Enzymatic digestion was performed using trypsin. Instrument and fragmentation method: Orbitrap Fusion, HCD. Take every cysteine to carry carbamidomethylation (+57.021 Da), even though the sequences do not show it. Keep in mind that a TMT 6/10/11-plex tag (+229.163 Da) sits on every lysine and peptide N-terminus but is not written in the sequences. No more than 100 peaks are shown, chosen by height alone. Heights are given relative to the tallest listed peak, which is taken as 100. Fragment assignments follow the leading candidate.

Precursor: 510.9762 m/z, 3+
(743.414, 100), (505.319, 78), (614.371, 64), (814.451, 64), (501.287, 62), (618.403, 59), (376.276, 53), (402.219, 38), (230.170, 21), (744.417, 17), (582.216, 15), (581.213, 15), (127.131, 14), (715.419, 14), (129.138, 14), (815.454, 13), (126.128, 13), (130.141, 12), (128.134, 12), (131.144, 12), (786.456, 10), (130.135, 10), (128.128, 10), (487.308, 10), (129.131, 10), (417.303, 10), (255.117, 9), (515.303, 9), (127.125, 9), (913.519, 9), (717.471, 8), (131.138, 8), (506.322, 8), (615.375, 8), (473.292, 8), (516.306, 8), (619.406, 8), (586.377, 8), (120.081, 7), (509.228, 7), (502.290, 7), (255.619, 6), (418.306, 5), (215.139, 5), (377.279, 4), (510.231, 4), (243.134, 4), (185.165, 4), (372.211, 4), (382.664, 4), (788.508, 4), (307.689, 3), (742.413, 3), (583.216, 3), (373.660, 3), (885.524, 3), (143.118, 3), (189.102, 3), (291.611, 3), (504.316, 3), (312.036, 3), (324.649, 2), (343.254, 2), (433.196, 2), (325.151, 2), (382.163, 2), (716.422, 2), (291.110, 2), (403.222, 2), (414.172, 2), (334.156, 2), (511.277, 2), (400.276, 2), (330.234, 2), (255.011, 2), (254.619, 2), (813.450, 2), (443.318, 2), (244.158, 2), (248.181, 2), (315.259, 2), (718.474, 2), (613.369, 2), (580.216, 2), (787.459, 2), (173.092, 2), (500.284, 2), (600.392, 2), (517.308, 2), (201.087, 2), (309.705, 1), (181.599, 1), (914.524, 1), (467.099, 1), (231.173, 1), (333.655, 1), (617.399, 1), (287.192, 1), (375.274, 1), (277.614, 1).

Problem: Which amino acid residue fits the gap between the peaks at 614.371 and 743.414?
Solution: It works out to 129.043, which fits glutamate (E) (residue mass 129.043).

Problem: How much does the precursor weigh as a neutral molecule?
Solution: It comes to 1529.907 Da, via (m/z − 1.00728) × 3.

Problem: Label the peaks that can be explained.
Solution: tag reporter 126.128, tag reporter 127.125, tag reporter 127.131, tag reporter 128.128, tag reporter 128.134, tag reporter 129.131, tag reporter 129.138, tag reporter 130.135, tag reporter 130.141, tag reporter 131.138, tag reporter 131.144, internal EA-CO 173.092, internal EA 201.087, internal LE-CO 215.139, cleaved tag 230.170, cleaved tag isotope 231.173, internal LE 243.134, y2-H2O++ 244.158, b1 287.192, y3++ 309.705, y1 376.276, y1 isotope 377.279, b2 402.219, b2 isotope 403.222, a3 473.292, y2-H2O 487.308, b3 501.287, b3 isotope 502.290, y2 505.319, y2 isotope 506.322, a4 586.377, y3-H2O 600.392, b4 614.371, b4 isotope 615.375, y3 618.403, y3 isotope 619.406, a5 715.419, a5 isotope 716.422, y4 717.471, y4 isotope 718.474, b5 743.414, b5 isotope 744.417, a6 786.456, a6 isotope 787.459, y5 788.508, b6 814.451, b6 isotope 815.454, a7 885.524, b7 913.519, b7 isotope 914.524

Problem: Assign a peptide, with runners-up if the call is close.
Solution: GDVLEAVLEK, 0.99

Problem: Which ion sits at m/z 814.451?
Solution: m/z 814.451 = b6; the first 6 residues (GDVLEA), charge 1+.

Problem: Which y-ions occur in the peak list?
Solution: y1, y2, y3, y4 and y5.

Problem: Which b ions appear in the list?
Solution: b1, b2, b3, b4, b5, b6 and b7.